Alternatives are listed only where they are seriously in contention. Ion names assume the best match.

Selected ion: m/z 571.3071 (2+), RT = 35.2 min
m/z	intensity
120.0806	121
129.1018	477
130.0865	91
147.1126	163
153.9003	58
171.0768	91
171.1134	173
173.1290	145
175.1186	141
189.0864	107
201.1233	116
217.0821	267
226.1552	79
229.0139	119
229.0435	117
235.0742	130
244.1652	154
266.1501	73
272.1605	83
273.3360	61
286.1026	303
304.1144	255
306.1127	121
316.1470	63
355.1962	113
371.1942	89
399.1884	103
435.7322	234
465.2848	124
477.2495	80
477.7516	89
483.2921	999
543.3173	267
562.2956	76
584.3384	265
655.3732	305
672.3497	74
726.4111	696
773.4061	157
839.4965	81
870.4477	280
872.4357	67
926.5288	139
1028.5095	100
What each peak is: 129.1018 (y(1)-H2O), 870.4477 (y(8)), 543.3173 (y(5)), 435.7322 (y(8)(2+)), 171.1134 (b(2)), 147.1126 (y(1)), 773.4061 (y(7)), 244.1652 (y(2)), 1028.5095 (y(10)), 130.0865 (y(1)-NH3), 477.7516 (y(9)-NH3(2+)), 272.1605 (b(3)), 477.2495 (y(9)-H2O(2+)), 226.1552 (y(2)-H2O), 562.2956 (p-H2O(2+)), 672.3497 (y(6))
Call: LGTPTEPTTPK
How sure: almost certain
Mods: none
Calculated mass: 1140.6027 Da
Bond coverage: 8 of 10
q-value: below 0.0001
Source protein: Rho GTPase-activating protein 33 (ARHGAP33, O14559)
Location: 556-566
Protein's organism: Homo sapiens
Measured neutral mass: 1140.600 Da
Probably mixed in: TDSLAATPPAAK, charge 2, m/z 571.80; its peaks: 217.0821 (b(2)), 304.1144 (b(3)), 483.2921 (y(5)), 584.3384 (y(6)), 655.3732 (y(7)), 726.4111 (y(8)), 839.4965 (y(9)), 926.5288 (y(10))

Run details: Biological source: Homo sapiens. Sample details: material: frontal cortex; clinical group: Alzheimer's disease. Enzyme used for proteolysis: trypsin. Data were collected with HCD fragmentation on Orbitrap Eclipse.